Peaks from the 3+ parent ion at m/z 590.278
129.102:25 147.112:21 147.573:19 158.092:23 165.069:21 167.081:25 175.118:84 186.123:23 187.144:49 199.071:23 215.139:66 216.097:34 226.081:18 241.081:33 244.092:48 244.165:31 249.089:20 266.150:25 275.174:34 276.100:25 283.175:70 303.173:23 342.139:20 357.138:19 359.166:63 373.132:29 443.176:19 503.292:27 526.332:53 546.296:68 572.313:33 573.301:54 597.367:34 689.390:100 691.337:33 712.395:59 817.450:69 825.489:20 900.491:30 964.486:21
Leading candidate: NEEPSEEEIDAPK(cam)PK (more likely than not)
Observed mass: 1767.812 Da
What each peak is: 129.10 [y1-H2O]; 147.11 [y1]; 216.10 [a2]; 226.08 [b2-H2O]; 244.09 [b2]; 244.17 [y2]; 373.13 [b3]; 443.18 [int EEPS]; 526.33 [y4]; 597.37 [y5]; 712.40 [y6]; 825.49 [y7]

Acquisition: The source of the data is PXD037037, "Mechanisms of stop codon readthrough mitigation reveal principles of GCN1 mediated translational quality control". The study covers Caenorhabditis elegans and Homo sapiens. Digestion: trypsin. The measurements used Q Exactive HF as the mass spectrometer and HCD for fragmentation.